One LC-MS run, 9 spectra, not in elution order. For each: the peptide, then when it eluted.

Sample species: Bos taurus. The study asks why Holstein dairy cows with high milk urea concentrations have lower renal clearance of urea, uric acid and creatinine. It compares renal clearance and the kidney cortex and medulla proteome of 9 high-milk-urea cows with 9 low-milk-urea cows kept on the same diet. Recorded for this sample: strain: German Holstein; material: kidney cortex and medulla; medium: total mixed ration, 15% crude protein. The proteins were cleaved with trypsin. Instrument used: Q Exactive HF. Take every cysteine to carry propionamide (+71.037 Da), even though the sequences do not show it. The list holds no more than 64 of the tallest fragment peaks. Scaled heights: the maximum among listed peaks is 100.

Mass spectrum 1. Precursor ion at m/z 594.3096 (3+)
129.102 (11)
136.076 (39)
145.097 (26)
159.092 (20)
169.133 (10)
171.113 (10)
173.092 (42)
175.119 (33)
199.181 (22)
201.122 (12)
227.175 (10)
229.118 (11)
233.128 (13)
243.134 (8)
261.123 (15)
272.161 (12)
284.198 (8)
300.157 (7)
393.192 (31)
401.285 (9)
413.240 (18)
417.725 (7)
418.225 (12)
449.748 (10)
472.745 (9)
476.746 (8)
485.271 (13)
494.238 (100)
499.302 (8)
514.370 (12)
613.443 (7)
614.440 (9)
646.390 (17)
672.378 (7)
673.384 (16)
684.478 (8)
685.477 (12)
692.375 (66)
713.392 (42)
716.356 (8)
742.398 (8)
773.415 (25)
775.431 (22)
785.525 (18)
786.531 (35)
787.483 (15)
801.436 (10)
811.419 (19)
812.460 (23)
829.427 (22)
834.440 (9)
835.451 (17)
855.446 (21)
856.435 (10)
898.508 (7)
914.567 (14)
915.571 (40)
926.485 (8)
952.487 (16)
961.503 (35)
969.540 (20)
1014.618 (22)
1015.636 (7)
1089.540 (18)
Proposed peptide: IGIELTDSPYVVTSMR (very high)
Assignments:
- y4, 494.238
- y6, 692.375
- imm(Y), 136.076
- y1, 175.119
- y3, 393.192
- b8, 829.427
- y7, 855.446
- b8-H2O, 811.419
- b10, 1089.540
- b4, 413.240
- y8, 952.487
- a8, 801.436
- b2, 171.113
- b9, 926.485
- y8²⁺, 476.746
- b7, 742.398
- b3, 284.198
- internal GIE, 300.157
Probable co-eluting peptide: TAVETAVLLLR, 2+, precursor 593.36. Ions: b2 173.092, b3 272.161, y3 401.285, y4 514.370, y5 613.443, y6 684.478, y7 785.525, y8 914.567
RT (min): 80.0

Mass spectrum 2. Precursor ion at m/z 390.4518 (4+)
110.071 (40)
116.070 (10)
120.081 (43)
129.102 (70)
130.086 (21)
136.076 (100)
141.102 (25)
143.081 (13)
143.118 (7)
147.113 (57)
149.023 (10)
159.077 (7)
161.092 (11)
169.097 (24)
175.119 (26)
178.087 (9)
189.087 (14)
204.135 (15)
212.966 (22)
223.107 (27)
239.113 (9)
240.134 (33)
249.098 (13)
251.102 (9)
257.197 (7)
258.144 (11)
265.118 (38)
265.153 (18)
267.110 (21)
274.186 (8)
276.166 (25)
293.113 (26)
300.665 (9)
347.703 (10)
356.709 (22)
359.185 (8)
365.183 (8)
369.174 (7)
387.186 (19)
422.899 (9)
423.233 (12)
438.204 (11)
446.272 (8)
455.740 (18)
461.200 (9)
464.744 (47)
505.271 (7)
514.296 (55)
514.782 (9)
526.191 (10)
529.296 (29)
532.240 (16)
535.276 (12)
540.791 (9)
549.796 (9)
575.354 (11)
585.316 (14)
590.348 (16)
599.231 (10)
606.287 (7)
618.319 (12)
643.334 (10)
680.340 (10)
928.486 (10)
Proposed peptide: YEPAAVSEHGDKKK (very high)
Assignments:
- imm(Y), 136.076
- y1-H2O, 129.102
- y1, 147.113
- y8²⁺, 464.744
- imm(H), 110.071
- a2, 265.118
- internal PAA, 240.134
- b2, 293.113
- y6²⁺, 356.709
- y1-NH3, 130.086
- internal AVSE, 387.186
- y8-H2O²⁺, 455.740
- b5, 532.240
- y11²⁺, 585.316
- y12³⁺ 13C, 423.233
- y5, 575.354
- internal AVS, 258.144
- y6-H2O²⁺, 347.703
- y8, 928.486
- y10²⁺, 549.796
- y10-H2O²⁺, 540.791
- b4, 461.200
- y12³⁺, 422.899
- internal EPAA, 369.174
- y2-H2O, 257.197
- y9-H2O²⁺, 505.271
RT (min): 15.5

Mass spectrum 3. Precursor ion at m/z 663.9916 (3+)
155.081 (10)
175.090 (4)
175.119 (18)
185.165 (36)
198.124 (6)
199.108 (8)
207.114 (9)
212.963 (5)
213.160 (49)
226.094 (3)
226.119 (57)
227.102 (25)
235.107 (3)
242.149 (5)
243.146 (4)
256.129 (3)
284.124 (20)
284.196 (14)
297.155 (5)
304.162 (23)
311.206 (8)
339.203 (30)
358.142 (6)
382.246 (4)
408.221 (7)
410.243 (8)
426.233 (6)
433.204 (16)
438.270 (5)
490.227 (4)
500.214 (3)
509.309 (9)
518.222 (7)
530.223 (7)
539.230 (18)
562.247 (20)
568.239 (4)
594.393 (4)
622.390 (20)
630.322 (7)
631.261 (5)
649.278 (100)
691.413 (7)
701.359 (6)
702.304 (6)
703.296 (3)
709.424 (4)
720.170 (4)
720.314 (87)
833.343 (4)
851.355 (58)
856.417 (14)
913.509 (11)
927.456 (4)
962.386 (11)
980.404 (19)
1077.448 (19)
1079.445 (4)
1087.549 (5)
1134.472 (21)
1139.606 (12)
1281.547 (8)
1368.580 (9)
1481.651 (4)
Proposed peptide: VLAPQISFGPEMASEEER (very high)
Assignments:
- y5, 649.278
- y6, 720.314
- y7, 851.355
- internal PQ, 226.119
- b2, 213.160
- a2, 185.165
- internal PQI, 339.203
- internal PE, 227.102
- y2, 304.162
- y10, 1134.472
- b6, 622.390
- internal GPE, 284.124
- y4, 562.247
- y9, 1077.448
- y8, 980.404
- y1, 175.119
- y9²⁺, 539.230
- y3, 433.204
- b3, 284.196
- b11, 1139.606
- y8-H2O, 962.386
- b9, 913.509
- internal GP, 155.081
- b5, 509.309
- internal SF-CO, 207.114
- y12, 1368.580
- internal LAPQ, 410.243
- y11, 1281.547
- internal PE-CO, 199.108
- b7-H2O, 691.413
- internal PQISFG, 630.322
- y9-H2O²⁺, 530.223
- internal PQ-CO, 198.124
- internal PEM, 358.142
- y6-H2O, 702.304
- internal PQIS, 426.233
- y5-H2O, 631.261
- internal APQ, 297.155
- internal QI, 242.149
- y13, 1481.651
- y7-H2O, 833.343
- b7, 709.424
- a6, 594.393
- internal SF, 235.107
- y6-NH3, 703.296
RT (min): 76.6

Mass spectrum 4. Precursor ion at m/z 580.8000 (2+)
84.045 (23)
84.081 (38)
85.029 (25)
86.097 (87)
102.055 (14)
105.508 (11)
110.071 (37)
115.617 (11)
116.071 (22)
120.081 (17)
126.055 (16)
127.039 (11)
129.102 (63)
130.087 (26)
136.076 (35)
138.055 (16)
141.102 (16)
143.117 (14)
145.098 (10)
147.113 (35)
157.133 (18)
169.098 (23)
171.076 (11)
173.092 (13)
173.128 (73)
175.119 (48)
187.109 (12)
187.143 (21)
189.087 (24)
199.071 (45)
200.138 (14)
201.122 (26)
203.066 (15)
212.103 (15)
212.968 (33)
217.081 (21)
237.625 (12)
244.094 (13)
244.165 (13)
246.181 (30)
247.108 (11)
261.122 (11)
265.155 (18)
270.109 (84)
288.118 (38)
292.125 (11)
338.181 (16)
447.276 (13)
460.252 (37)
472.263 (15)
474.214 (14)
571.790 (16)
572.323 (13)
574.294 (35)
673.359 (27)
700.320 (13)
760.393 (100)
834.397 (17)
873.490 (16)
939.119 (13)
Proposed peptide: DTAISVNPSTR (very high)
Assignments:
- y7, 760.393
- imm(L/I), 86.097
- b3-H2O, 270.109
- y1, 175.119
- b2-H2O, 199.071
- b3, 288.118
- y4, 460.252
- y5, 574.294
- y6, 673.359
- a2, 189.087
- b2, 217.081
- precursor-H2O²⁺, 571.790
RT (min): 34.9

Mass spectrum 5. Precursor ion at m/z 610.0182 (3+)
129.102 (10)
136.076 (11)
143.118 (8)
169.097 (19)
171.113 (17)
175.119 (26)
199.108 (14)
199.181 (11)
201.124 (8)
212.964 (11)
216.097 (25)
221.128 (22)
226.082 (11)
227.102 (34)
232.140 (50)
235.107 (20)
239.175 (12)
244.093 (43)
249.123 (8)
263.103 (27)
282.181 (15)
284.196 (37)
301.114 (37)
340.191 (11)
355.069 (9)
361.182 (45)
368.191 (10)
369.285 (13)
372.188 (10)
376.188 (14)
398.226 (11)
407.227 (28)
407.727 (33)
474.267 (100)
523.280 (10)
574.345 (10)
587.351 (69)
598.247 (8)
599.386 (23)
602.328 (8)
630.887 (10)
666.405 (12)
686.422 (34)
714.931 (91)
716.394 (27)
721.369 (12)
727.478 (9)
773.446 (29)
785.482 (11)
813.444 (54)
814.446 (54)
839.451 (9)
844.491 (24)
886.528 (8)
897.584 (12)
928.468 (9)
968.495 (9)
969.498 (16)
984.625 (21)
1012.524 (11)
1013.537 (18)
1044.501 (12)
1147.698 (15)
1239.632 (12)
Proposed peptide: NEGVPALYSGLKPTLIR (very high)
Assignments:
- y13²⁺, 714.931
- b2, 244.093
- b3, 301.114
- y1, 175.119
- a2, 216.097
- y5, 599.386
- y9, 984.625
- internal PAL, 282.181
- y8, 897.584
- y12²⁺, 666.405
- b2-H2O, 226.082
- imm(Y), 136.076
- y11²⁺, 630.887
- y10²⁺, 574.345
- y6, 727.478
RT (min): 81.5

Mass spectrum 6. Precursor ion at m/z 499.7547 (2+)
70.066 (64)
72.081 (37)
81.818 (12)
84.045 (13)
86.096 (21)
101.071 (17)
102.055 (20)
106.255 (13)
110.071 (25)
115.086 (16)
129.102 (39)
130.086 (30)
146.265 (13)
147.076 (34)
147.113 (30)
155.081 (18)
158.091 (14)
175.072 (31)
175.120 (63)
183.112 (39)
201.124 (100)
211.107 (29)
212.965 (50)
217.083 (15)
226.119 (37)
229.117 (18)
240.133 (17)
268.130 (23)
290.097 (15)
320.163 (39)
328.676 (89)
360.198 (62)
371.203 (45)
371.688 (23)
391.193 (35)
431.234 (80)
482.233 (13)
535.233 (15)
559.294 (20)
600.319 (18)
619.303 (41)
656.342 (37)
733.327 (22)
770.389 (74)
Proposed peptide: EVGGPQAGGAR (very high)
Assignments:
- a2, 201.124
- y7²⁺, 328.676
- y5, 431.234
- y9, 770.389
- imm(P), 70.066
- y1, 175.120
- y4, 360.198
- y7-NH3²⁺, 320.163
- internal PQ, 226.119
- y7, 656.342
- imm(V), 72.081
- b2-H2O, 211.107
- b3-H2O, 268.130
- a1, 102.055
- y6, 559.294
- internal GP, 155.081
- b2, 229.117
- imm(Q), 101.071
- y1-NH3, 158.091
- internal PQAGGA, 482.233
- imm(E-H2O), 84.045
RT (min): 13.9

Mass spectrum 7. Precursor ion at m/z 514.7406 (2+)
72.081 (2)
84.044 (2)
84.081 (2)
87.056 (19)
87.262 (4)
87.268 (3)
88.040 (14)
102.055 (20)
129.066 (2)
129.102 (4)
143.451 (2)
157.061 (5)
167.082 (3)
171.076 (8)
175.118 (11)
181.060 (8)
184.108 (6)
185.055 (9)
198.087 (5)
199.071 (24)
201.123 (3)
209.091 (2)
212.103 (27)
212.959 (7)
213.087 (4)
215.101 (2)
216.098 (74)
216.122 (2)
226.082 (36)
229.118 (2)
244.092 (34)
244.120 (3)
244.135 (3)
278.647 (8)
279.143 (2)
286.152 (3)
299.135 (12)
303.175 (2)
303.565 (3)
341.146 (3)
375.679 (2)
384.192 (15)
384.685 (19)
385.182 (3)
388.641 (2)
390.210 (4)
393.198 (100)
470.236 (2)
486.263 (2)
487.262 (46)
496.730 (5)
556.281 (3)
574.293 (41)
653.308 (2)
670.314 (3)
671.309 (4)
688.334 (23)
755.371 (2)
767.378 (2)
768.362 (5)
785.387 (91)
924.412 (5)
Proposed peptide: NEPNSPSQR (very high)
Assignments:
- y7²⁺, 393.198
- y7, 785.387
- a2, 216.098
- y4, 487.262
- y5, 574.293
- b2-H2O, 226.082
- b2, 244.092
- internal PN, 212.103
- y6, 688.334
- imm(E), 102.055
- y7-NH3²⁺, 384.685
- a1, 87.056
- y7-H2O²⁺, 384.192
- internal PNS, 299.135
- y1, 175.118
- y5-H2O²⁺, 278.647
- internal PN-CO, 184.108
- y7-NH3, 768.362
- y6-NH3, 671.309
- y3, 390.210
- y4²⁺, 244.135
- y5-H2O, 556.281
- b3, 341.146
- y2-NH3, 286.152
- y2, 303.175
- y7-H2O, 767.378
- y4-NH3, 470.236
- imm(E-H2O), 84.044
RT (min): 9.7

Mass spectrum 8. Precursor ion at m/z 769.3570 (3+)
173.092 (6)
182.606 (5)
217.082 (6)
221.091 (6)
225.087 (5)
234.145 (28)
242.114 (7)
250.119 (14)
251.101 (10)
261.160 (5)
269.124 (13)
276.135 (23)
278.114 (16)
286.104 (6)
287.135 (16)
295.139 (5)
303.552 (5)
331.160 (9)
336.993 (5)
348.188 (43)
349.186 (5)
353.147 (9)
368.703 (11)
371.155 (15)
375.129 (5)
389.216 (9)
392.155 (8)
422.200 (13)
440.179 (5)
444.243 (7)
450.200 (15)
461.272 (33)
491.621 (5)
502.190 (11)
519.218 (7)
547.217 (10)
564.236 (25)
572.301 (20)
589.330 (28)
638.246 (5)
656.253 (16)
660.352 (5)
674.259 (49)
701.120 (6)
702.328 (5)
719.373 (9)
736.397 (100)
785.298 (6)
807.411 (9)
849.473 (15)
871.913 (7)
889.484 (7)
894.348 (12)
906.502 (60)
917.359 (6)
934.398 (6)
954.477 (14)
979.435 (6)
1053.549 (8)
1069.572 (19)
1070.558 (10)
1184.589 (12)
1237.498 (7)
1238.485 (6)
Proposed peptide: ATNYNPGSESTDYGIFQINSK (very high)
Assignments:
- y6, 736.397
- y8, 906.502
- y3, 348.188
- y4, 461.272
- y5, 589.330
- y2, 234.145
- b5, 564.236
- internal FQ, 276.135
- y5-NH3, 572.301
- y9, 1069.572
- b3, 287.135
- internal NY, 278.114
- b4, 450.200
- y7, 849.473
- internal PGSE, 371.155
- internal NY-CO, 250.119
- b3-H2O, 269.124
- a4, 422.200
- y10, 1184.589
- y6²⁺, 368.703
- b5-NH3, 547.217
- internal IFQ, 389.216
- y6-NH3, 719.373
- y3-NH3, 331.160
- internal NYN, 392.155
- y16²⁺, 871.913
- y8-NH3, 889.484
- y4-NH3, 444.243
- internal PGS, 242.114
- b12, 1237.498
- b9, 934.398
- b9-NH3, 917.359
- internal YG, 221.091
- internal SE, 217.082
- b2, 173.092
- internal IF, 261.160
RT (min): 70.3

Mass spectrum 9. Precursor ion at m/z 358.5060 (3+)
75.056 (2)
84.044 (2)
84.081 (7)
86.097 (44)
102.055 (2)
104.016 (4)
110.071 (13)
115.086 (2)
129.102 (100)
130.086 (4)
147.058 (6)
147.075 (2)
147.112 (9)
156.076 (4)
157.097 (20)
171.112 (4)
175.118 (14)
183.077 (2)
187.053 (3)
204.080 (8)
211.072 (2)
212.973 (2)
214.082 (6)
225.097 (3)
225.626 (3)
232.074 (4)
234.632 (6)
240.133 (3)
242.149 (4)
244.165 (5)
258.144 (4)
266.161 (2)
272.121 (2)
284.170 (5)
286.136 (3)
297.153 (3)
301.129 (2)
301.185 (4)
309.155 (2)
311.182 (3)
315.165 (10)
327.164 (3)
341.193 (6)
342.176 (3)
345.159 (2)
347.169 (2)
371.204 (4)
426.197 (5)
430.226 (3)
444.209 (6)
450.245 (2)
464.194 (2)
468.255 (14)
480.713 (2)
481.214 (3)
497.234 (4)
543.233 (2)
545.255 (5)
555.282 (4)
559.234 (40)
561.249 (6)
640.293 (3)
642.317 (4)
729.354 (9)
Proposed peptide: LGCSSSPSHK (very high)
Assignments:
- y1-H2O, 129.102
- imm(L/I), 86.097
- y4, 468.255
- imm(H), 110.071
- y7, 729.354
- y1, 147.112
- imm(K-NH3), 84.081
- y4²⁺, 234.632
- y2, 284.170
- b2, 171.112
- y3, 371.204
- y6, 642.317
- y1-NH3, 130.086
- y5, 555.282
- y4-H2O²⁺, 225.626
- y9²⁺ 13C, 481.214
- y9²⁺, 480.713
- y2-H2O, 266.161
- b9²⁺, 464.194
- b3, 345.159
- y4-H2O, 450.245
- internal SSP, 272.121
RT (min): 10.2